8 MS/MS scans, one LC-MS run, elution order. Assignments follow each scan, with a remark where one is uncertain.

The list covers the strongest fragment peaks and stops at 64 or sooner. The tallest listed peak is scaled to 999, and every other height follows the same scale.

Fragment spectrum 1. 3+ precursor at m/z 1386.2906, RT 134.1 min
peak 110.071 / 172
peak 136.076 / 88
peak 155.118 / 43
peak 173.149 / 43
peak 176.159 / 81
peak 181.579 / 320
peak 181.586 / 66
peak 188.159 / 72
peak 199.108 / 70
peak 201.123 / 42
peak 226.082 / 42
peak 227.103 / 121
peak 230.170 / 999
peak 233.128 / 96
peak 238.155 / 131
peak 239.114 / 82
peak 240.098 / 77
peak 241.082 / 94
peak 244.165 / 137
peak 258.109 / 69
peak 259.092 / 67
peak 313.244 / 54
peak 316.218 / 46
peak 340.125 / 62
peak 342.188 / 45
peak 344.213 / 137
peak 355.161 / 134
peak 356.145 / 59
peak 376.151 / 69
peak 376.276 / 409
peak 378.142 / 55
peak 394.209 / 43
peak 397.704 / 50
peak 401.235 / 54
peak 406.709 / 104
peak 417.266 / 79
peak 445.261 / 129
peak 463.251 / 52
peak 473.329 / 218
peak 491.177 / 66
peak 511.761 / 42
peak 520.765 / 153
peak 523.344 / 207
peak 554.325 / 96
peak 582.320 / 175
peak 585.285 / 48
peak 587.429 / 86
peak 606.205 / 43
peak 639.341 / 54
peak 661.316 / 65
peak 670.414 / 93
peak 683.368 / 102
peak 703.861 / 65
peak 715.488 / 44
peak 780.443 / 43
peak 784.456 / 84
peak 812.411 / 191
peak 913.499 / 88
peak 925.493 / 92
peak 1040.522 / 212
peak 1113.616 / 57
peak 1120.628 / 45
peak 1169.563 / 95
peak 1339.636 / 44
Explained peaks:
mz,ion
110.071,Imm-H
136.076,Imm-Y
201.123,internal-SI
230.170,tag ion
239.114,internal-TH
316.218,a1
342.188,b4²⁺
344.213,b1
376.151,internal-PYD
376.276,y1
397.704,b5-H2O²⁺
406.709,b5²⁺
417.266,a2
445.261,b2
463.251,b6²⁺
491.177,internal-PYDD
511.761,b7-H2O²⁺
520.765,b7²⁺
523.344,y2
554.325,a3
582.320,b3
585.285,b8²⁺
606.205,internal-PYDDD
670.414,y3
683.368,b4
784.456,y4
812.411,b5
913.499,y5
925.493,b6
1040.522,b7
1113.616,y7
1169.563,b8
1339.636,b10-H2O
ID: [TMT6plex]-NTHTELDETSIQNNLDS[Phospho]PYDDDSESLENFFK[TMT6plex] as its M+1 isotope
Probability: 0.50
Also possible: [TMT6plex]-NTHTELDETS[Phospho]IQNNLDSPYDDDSESLENFFK[TMT6plex] as its M+1 isotope (confidence 0.15); [TMT6plex]-NTHTELDETSIQNNLDSPYDDDS[Phospho]ESLENFFK[TMT6plex] as its M+1 isotope (confidence 0.15); [TMT6plex]-NTHTELDET[Phospho]SIQNNLDSPYDDDSESLENFFK[TMT6plex] as its M+1 isotope (confidence 0.10); anything else (confidence 0.10)
The doubt is over which residue is modified.
Protein: Nucleolar complex protein 2, putative (PF3D7_1340300, Q8IDT3) | Species: Plasmodium falciparum

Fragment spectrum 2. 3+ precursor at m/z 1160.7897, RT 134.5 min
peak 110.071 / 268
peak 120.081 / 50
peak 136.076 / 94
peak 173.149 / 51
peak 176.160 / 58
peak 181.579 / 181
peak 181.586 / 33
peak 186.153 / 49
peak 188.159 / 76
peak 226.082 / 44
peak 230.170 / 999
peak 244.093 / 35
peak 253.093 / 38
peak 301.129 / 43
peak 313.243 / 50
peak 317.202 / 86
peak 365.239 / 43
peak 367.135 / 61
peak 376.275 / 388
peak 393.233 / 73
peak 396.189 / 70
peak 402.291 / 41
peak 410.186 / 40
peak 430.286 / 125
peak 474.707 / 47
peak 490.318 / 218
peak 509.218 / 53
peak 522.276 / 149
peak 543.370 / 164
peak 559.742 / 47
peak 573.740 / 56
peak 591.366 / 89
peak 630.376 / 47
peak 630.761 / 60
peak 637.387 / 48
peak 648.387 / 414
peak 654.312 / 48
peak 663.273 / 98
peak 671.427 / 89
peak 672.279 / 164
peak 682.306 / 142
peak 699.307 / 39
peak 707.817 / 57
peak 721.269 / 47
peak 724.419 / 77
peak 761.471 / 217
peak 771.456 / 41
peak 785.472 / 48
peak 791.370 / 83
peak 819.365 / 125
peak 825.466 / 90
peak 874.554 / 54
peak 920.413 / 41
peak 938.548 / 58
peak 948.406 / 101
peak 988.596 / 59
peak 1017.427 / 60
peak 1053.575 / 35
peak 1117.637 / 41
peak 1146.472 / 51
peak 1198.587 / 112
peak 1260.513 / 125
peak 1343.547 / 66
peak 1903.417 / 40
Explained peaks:
mz,ion
110.071,Imm-H
136.076,Imm-Y
226.082,internal-EN-H2O
230.170,tag ion
244.093,internal-EN
365.239,a1
376.275,y1
393.233,b1
410.186,b4²⁺
474.707,b5²⁺
490.318,y2
509.218,b6-H3PO4²⁺
522.276,b2
573.740,b7-H3PO4²⁺
591.366,y3
630.376,y4-H2O
630.761,b8-H3PO4²⁺
648.387,y4
654.312,a3
682.306,b3
721.269,b9-H3PO4²⁺
761.471,y5
791.370,a4
819.365,b4
874.554,y6
920.413,a5
948.406,b5
988.596,y7
1017.427,b6-H3PO4
1117.637,y8
1146.472,b7-H3PO4
1260.513,b8-H3PO4
ID: [TMT6plex]-YEC[Carbamidomethyl]HES[Phospho]ENT[Phospho]VS[Phospho]S[Phospho]NNYENIIGTNK[TMT6plex]
Probability: 0.50
Also possible: [TMT6plex]-YEC[Carbamidomethyl]HES[Phospho]ENT[Phospho]VSS[Phospho]NNY[Phospho]ENIIGTNK[TMT6plex] (confidence 0.25); [TMT6plex]-YEC[Carbamidomethyl]HES[Phospho]ENT[Phospho]VS[Phospho]SNNY[Phospho]ENIIGTNK[TMT6plex] (confidence 0.20)
The doubt is over which residue is modified.
Protein: Tubby domain-containing protein, putative (PF3D7_1406100, Q8IM33) | Species: Plasmodium falciparum

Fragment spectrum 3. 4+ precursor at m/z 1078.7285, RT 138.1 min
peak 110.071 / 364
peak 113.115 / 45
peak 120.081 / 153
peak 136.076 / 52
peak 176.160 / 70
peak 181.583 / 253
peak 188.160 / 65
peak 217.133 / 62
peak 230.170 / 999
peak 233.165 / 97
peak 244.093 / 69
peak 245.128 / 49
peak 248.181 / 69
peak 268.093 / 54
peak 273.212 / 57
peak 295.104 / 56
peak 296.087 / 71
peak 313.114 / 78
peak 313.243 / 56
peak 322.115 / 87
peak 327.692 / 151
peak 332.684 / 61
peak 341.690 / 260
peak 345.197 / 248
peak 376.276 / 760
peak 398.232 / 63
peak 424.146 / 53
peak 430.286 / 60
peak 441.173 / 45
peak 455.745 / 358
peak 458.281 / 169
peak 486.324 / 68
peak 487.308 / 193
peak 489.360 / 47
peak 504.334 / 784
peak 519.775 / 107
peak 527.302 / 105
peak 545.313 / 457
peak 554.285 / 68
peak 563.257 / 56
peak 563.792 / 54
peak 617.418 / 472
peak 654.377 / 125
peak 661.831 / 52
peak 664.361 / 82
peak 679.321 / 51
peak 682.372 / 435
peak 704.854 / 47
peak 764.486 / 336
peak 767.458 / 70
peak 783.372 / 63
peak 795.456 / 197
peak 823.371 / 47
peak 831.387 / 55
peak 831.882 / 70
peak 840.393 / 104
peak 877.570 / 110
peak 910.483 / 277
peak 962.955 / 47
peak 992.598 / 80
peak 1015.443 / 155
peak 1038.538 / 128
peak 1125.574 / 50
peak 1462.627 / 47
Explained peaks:
mz,ion
110.071,Imm-H
120.081,Imm-F
217.133,internal-PF-CO
230.170,tag ion
244.093,internal-DQ
245.128,internal-PF
332.684,b4-H2O²⁺
341.690,b4²⁺
345.197,b1
376.276,y1
398.232,b5²⁺
430.286,a2
455.745,b6²⁺
458.281,b2
486.324,y2-H2O
487.308,y2-NH3
504.334,y2
519.775,b7²⁺
527.302,b3-H2O
545.313,b3
554.285,b8-H2O²⁺
617.418,y3
654.377,a4
661.831,b10-H3PO4²⁺
664.361,b4-H2O
682.372,b4
764.486,y4
767.458,a5
783.372,b12-H3PO4²⁺
795.456,b5
840.393,b13-H3PO4²⁺
877.570,y5
910.483,b6
992.598,y6
1038.538,b7
1125.574,b8
ID: [TMT6plex]-DISHIDQSQS[Phospho]NENPFIHS[Phospho]DIQS[Phospho]DQDDLFIQK[TMT6plex]
Probability: 0.55
Also possible: [TMT6plex]-DISHIDQS[Phospho]QSNENPFIHS[Phospho]DIQS[Phospho]DQDDLFIQK[TMT6plex] (confidence 0.40)
The doubt is over which residue is modified.
Protein: ATP-dependent RNA helicase (PF3D7_1418900, C6S3H8) | Species: Plasmodium falciparum

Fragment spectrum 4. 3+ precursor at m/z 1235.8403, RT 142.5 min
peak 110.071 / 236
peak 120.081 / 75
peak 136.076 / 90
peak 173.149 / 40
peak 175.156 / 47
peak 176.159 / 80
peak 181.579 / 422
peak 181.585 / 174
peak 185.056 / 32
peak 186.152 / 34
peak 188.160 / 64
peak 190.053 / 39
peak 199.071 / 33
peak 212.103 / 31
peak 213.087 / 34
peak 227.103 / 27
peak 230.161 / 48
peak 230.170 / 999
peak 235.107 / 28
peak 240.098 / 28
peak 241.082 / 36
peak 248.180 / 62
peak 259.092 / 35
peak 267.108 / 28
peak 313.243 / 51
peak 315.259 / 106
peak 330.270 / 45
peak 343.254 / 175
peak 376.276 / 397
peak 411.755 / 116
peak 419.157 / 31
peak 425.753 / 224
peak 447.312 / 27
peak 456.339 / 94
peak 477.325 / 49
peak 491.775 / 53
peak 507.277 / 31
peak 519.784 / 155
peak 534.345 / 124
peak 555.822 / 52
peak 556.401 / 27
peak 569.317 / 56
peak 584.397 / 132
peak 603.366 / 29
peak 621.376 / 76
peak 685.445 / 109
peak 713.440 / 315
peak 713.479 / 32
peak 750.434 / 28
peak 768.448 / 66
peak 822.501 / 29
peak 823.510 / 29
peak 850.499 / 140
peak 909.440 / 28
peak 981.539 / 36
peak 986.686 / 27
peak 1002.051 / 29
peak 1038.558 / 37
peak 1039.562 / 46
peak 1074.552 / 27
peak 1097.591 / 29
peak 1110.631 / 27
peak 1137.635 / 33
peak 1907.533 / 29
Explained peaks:
mz,ion
110.071,Imm-H
120.081,Imm-F
136.076,Imm-Y
230.161,y2-H2O²⁺
230.170,tag ion
235.107,internal-YA
241.082,internal-EE-H2O
259.092,internal-EE
267.108,internal-EH
315.259,a1
343.254,b1
376.276,y1
425.753,b5²⁺
456.339,b2
477.325,y2
519.784,b7²⁺
534.345,y3
556.401,a3
569.317,b8²⁺
584.397,b3
603.366,y4-H2O
621.376,y4
685.445,a4
713.440,b4
750.434,y5-H2O
768.448,y5
822.501,a5
823.510,a5+i
850.499,b5
909.440,b14-H3PO4²⁺
981.539,b6
1038.558,b7
1039.562,b7+i
1137.635,b8
ID: [TMT6plex]-IIQEHMGVYAS[Phospho]DFDEGEES[Phospho]ES[Phospho]DFSGTK[TMT6plex]
Probability: 0.85
Also possible: anything else (confidence 0.15)
Modifications: a TMT 6/10/11-plex tag on the N-terminus, phosphorylation on S11, phosphorylation on S19, phosphorylation on S21 and a TMT 6/10/11-plex tag on K27 | Formula: C144[13C]8H230N33[15N]2O64P3S | Error: +0.8 ppm | Protein: HECT-type E3 ubiquitin transferase (PF3D7_0704600, C0H4K6) | Species: Plasmodium falciparum

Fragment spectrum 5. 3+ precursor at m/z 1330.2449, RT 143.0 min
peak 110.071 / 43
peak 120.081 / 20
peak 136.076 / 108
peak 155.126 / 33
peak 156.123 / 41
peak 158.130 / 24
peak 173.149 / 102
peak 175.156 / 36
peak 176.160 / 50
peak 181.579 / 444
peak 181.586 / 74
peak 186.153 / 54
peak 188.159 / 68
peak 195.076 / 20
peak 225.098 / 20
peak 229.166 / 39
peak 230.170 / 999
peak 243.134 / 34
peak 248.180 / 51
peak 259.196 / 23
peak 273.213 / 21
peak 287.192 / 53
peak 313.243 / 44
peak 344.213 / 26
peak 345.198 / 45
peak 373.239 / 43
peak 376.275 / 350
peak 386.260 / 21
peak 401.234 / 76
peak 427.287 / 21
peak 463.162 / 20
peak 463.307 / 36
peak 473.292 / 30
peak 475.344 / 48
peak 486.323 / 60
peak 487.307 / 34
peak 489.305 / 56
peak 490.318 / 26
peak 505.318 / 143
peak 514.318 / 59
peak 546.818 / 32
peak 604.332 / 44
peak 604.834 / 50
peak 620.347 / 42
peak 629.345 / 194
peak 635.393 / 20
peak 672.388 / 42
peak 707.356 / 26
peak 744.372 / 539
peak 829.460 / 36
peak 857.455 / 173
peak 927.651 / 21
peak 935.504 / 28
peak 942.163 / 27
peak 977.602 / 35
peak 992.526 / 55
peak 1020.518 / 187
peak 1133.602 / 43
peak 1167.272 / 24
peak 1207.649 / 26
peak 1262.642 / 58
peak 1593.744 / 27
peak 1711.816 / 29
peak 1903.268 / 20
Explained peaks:
mz,ion
136.076,Imm-Y
230.170,tag ion
243.134,internal-LE
259.196,a1
287.192,b1
373.239,a2
376.275,y1
401.234,b2
473.292,internal-DK[TMT6plex]
486.323,a3
487.307,y2-H2O
489.305,y4²⁺
505.318,y2
514.318,b3
546.818,y5²⁺
604.332,y6²⁺
604.834,y6²⁺+i
620.347,y3
629.345,b4
744.372,b5
829.460,a6
857.455,b6
977.602,y4
992.526,a7
1020.518,b7
1133.602,b8
1207.649,y6
1262.642,b9
1593.744,b12
ID: [TMT6plex]-GNLDDIYLEESDMS[Phospho]S[Phospho]TIS[Phospho]INDDDK[TMT6plex]DEK[TMT6plex]
Probability: 0.25
Also possible: [TMT6plex]-GNLDDIYLEESDMSS[Phospho]T[Phospho]IS[Phospho]INDDDK[TMT6plex]DEK[TMT6plex] (confidence 0.20); [TMT6plex]-GNLDDIYLEESDMS[Phospho]ST[Phospho]IS[Phospho]INDDDK[TMT6plex]DEK[TMT6plex] (confidence 0.15); [TMT6plex]-GNLDDIYLEESDMS[Phospho]S[Phospho]T[Phospho]ISINDDDK[TMT6plex]DEK[TMT6plex] (confidence 0.15); anything else (confidence 0.25)
The doubt is over which residue is modified.

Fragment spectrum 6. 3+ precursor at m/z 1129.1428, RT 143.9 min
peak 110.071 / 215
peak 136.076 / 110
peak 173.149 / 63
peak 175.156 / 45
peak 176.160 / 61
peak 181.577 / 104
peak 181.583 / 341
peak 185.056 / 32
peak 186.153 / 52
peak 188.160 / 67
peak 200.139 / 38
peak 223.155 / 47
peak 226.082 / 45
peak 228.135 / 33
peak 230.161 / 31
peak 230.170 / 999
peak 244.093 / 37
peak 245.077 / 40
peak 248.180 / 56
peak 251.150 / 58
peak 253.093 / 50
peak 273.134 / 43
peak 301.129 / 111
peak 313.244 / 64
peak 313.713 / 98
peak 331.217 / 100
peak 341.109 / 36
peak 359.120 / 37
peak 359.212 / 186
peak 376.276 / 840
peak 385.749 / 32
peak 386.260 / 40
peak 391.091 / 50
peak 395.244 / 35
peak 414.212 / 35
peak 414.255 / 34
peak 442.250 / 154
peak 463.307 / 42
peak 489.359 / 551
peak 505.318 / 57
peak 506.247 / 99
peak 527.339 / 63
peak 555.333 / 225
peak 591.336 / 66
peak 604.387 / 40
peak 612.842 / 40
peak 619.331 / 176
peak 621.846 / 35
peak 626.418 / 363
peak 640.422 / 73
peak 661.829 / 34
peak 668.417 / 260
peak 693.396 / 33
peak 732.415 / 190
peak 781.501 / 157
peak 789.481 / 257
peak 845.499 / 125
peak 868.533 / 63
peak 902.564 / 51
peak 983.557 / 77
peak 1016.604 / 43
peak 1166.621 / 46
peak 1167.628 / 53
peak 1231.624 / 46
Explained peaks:
mz,ion
110.071,Imm-H
136.076,Imm-Y
200.139,internal-NI-CO
223.155,internal-HL-CO
226.082,internal-EN-H2O
228.135,internal-NI
230.170,tag ion
244.093,internal-EN
245.077,internal-DE
251.150,internal-HL
273.134,internal-YH-CO
301.129,internal-YH
313.713,y3²⁺
331.217,a1
341.109,internal-DEN-H2O
359.120,internal-DEN
359.212,b1
376.276,y1
391.091,internal-C[Carbamidomethyl]DD
395.244,y4²⁺
414.212,internal-IYH
442.250,b2-CH4SO
489.359,y2
506.247,b2
555.333,b3-CH4SO
591.336,a3
619.331,b3
626.418,y3
668.417,b4-CH4SO
732.415,b4
781.501,b5-CH4SO
789.481,y4
845.499,b5
902.564,y5
1016.604,y6
ID: [TMT6plex]-EM[Oxidation]LLLS[Phospho]DS[Phospho]NS[Phospho]SSTC[Carbamidomethyl]DDENIYHLK[TMT6plex]
Probability: 0.10
Also possible: [TMT6plex]-EM[Oxidation]LLLS[Phospho]DS[Phospho]NSS[Phospho]STC[Carbamidomethyl]DDENIYHLK[TMT6plex] (confidence 0.10); [TMT6plex]-EM[Oxidation]LLLS[Phospho]DS[Phospho]NSSS[Phospho]TC[Carbamidomethyl]DDENIYHLK[TMT6plex] (confidence 0.10); [TMT6plex]-EM[Oxidation]LLLS[Phospho]DSNS[Phospho]S[Phospho]STC[Carbamidomethyl]DDENIYHLK[TMT6plex] (confidence 0.10); anything else (confidence 0.60)
The doubt is over which residue is modified.

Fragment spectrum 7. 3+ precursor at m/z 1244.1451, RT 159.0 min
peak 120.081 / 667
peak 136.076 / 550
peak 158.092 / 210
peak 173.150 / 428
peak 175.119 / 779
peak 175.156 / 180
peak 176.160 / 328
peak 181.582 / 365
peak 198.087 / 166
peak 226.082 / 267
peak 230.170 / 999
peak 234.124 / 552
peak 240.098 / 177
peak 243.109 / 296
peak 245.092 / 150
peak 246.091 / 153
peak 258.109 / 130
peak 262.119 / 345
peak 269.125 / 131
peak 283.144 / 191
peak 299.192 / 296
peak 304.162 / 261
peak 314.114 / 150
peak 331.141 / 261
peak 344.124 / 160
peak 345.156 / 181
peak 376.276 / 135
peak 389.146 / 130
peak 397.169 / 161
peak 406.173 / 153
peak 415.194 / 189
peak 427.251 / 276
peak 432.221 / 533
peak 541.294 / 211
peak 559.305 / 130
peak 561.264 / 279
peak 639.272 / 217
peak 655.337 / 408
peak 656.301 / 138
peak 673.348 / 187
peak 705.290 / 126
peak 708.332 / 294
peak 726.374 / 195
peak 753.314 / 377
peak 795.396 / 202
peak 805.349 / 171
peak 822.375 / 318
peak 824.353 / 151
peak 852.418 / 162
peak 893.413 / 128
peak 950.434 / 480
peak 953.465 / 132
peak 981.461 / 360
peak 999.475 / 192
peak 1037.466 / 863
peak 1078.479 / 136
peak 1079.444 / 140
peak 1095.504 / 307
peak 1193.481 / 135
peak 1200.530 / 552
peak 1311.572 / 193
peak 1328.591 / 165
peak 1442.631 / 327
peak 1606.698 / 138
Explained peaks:
mz,ion
120.081,Imm-F
136.076,Imm-Y
158.092,y1-NH3
175.119,y1
230.170,tag ion
234.124,internal-NF-CO
240.098,internal-EQ-H2O
243.109,internal-QN
246.091,internal-MN
258.109,internal-EQ
262.119,internal-NF
304.162,y2
397.169,b1
406.173,internal-YNQ
415.194,y3-NH3
427.251,b2-H3PO4
432.221,y3
541.294,b3-H3PO4
561.264,y4
639.272,b3
655.337,b4-H3PO4
708.332,y5
726.374,b5-H3PO4
753.314,b4
805.349,y6-NH3
822.375,y6
824.353,b5
893.413,y7
950.434,y8
1037.466,y9
1079.444,b8-H3PO4
1193.481,b9-H3PO4
1200.530,y10
1311.572,y11-NH3
1328.591,y11
1442.631,y12
ID: [TMT6plex]-S[Phospho]QNNAS[Phospho]GENFS[Phospho]QMNFYNQYSGANFEQER
Probability: 0.55
Also possible: [TMT6plex]-S[Phospho]QNNAS[Phospho]GENFSQMNFY[Phospho]NQYSGANFEQER (confidence 0.40)
The doubt is over which residue is modified.
Protein: Inner membrane complex protein 1c, putative (PF3D7_1003600, Q8IK01) | Species: Plasmodium falciparum

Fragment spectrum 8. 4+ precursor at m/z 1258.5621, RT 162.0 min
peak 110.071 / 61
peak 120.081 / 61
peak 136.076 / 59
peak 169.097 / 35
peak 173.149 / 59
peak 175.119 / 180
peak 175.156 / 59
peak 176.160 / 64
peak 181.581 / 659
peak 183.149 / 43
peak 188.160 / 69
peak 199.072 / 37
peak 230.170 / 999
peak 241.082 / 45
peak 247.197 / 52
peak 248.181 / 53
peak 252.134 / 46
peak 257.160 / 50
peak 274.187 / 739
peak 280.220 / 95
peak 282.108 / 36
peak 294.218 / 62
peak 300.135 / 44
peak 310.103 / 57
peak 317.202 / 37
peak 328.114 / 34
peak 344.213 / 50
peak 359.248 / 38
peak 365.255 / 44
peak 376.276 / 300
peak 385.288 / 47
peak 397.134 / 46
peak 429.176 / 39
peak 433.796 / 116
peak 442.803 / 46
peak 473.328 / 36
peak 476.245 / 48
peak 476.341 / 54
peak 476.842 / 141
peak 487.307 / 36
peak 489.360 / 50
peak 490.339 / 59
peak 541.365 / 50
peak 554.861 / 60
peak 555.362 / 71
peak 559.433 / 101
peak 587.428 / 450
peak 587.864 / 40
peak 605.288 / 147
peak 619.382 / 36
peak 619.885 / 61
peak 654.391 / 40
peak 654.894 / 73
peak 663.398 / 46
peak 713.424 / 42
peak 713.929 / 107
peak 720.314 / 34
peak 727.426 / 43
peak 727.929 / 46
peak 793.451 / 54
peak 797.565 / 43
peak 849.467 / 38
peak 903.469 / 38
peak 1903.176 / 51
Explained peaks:
mz,ion
120.081,Imm-F
175.119,y1
230.170,tag ion
257.160,y2-NH3
274.187,y2
294.218,b1²⁺
433.796,b4-H3PO4²⁺
476.245,y4
490.339,b5-H3PO4²⁺
554.861,b6-H3PO4²⁺
555.362,b6-H3PO4²⁺+i
559.433,a1
587.428,b1
605.288,y5
619.382,b7-H3PO4²⁺
720.314,y6
797.565,b3
ID: [TMT6plex]-K[TMT6plex]PLS[Phospho]IEESFENS[Phospho]EES[Phospho]EES[Phospho]VADIQQLEEK[TMT6plex]VDESDVR
Probability: 0.25
Also possible: [TMT6plex]-K[TMT6plex]PLS[Phospho]IEES[Phospho]FENS[Phospho]EESEES[Phospho]VADIQQLEEK[TMT6plex]VDESDVR (confidence 0.20); [TMT6plex]-K[TMT6plex]PLS[Phospho]IEES[Phospho]FENSEES[Phospho]EES[Phospho]VADIQQLEEK[TMT6plex]VDESDVR (confidence 0.20); [TMT6plex]-K[TMT6plex]PLS[Phospho]IEES[Phospho]FENS[Phospho]EES[Phospho]EESVADIQQLEEK[TMT6plex]VDESDVR (confidence 0.20)
The doubt is over which residue is modified.
Protein: Calmodulin (PF3D7_1246400, Q8I4W8) | Species: Plasmodium falciparum

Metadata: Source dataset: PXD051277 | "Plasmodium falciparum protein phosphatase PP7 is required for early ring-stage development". Species: Plasmodium falciparum 3D7. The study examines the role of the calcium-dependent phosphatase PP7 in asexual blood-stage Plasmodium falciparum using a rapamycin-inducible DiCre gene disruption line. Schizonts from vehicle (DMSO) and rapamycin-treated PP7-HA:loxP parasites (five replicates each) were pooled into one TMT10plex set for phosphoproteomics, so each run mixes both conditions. Conditions of this sample: strain: 3D7 DiCre PP7-HA:loxP; material: schizonts (saponin-lysed parasite pellet); medium: RPMI 1640 with Albumax II in human erythrocytes; extract: SMOAC phosphopeptide enrichment, basic reversed-phase fractionation; tmt channels: vehicle (DMSO) vs rapamycin-induced PP7 disruption, 5 each; fraction: fraction 4. Proteolysis: trypsin. Precursors were fragmented using HCD; instrument: Orbitrap Eclipse.